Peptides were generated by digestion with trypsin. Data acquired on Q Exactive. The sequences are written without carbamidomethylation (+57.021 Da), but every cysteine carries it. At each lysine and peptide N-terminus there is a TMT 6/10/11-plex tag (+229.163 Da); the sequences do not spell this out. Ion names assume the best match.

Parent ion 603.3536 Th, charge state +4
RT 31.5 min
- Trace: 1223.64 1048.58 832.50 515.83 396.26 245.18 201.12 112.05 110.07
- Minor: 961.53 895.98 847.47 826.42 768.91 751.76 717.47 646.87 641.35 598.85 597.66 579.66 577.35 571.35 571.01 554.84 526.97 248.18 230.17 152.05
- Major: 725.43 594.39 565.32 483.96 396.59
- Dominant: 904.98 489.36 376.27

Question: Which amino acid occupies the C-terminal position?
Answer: That is lysine (K).

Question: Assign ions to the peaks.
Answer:
230.17 → tag ion
245.18 → y2^2
376.27 → y1
396.59 → b4^3
483.96 → b6^3
489.36 → y2
526.97 → b7^3
565.32 → b8^3
594.39 → b4^2
598.85 → p-18^4
641.35 → b10^3
717.47 → y4
725.43 → b6^2
832.50 → y5
847.47 → b8^2
895.98 → b9-18^2
904.98 → b9^2
1223.64 → y8

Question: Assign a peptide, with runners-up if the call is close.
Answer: KKQDFDEDDILK
Est. probability: 99%

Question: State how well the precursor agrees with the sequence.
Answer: The m/z should be 603.3554 in theory, so the error is -3.1 ppm.

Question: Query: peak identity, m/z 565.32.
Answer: m/z 565.32 corresponds to b8^3, i.e. the first 8 residues (KKQDFDED), charge 3+.

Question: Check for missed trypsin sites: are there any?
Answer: The number of missed sites is 2: after K1 and K2.

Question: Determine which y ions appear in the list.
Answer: y1, y2, y4, y5 and y8.